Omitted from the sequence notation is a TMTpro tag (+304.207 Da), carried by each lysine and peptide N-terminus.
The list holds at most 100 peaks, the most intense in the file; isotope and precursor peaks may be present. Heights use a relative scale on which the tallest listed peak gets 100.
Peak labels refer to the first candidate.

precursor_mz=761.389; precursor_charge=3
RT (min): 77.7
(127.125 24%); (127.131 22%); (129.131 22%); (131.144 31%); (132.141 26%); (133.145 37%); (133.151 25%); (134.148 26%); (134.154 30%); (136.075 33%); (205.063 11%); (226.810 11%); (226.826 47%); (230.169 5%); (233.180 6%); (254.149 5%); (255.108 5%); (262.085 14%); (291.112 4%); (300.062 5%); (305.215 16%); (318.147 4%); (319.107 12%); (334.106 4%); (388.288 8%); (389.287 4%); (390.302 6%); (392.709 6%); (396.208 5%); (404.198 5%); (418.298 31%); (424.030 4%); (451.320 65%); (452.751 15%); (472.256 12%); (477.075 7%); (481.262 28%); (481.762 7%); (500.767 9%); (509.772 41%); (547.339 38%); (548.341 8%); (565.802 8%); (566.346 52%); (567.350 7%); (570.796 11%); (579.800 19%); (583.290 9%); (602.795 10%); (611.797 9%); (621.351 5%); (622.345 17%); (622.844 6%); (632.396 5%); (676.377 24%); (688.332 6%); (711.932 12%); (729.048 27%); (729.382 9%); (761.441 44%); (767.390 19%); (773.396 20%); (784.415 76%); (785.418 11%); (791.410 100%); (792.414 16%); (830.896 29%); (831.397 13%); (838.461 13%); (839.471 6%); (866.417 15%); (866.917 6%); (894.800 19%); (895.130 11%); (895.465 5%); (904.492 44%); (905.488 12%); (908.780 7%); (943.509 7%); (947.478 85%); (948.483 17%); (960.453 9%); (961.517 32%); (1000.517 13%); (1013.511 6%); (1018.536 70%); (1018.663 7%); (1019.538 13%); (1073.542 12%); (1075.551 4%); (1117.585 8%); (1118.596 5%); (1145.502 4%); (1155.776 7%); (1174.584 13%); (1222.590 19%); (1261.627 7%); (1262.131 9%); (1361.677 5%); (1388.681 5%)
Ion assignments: 451.32 -> y1 +K | 566.35 -> y2 +D | 784.42 -> y3 +W(diox) | 392.71 -> y3++ | 947.48 -> y4 +Y | 1117.59 -> y6 +GL | 418.30 -> b1 +I | 547.34 -> b2 +E | 676.38 -> b3 +E | 791.41 -> b4 +D | 904.49 -> b5 +L | 961.52 -> b6 +G | 1018.54 -> b7 +G | 1222.59 -> b9 +M(ox)G | 767.39 -> y3-NH3 | 773.40 -> b4-H2O | 943.51 -> b6-H2O | 1000.52 -> b7-H2O | 390.30 -> a1 | 205.06 -> internal GM(ox) | 262.09 -> internal GGM(ox) | 318.15 -> internal M(ox)GL | 319.11 -> internal GGM(ox)G | 136.08 -> imm. Y | 305.22 -> whole tag | 127.13 -> tag reporter | 127.13 -> tag reporter | 129.13 -> tag reporter | 131.14 -> tag reporter | 132.14 -> tag reporter | 133.15 -> tag reporter | 133.15 -> tag reporter | 134.15 -> tag reporter | 134.15 -> tag reporter | 548.34 -> b2 iso1 | 567.35 -> y2 iso1 | 785.42 -> y3 iso1 | 792.41 -> b4 iso1 | 905.49 -> b5 iso1 | 948.48 -> y4 iso1 | 1019.54 -> b7 iso1 | 1118.60 -> y6 iso1
Proposed sequence: IEEDLGGM(ox)GLYW(diox)DK (confidence 0.90)
Chemical formula: C89[13C]14H158N18[15N]4O33S; Bond coverage: 13 of 13; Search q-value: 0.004; Neutral mass: 2281.145 Da; Stretches of unproven order: none

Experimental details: Proteolytic enzyme: trypsin. Mass spectrometer used: Orbitrap Fusion Lumos.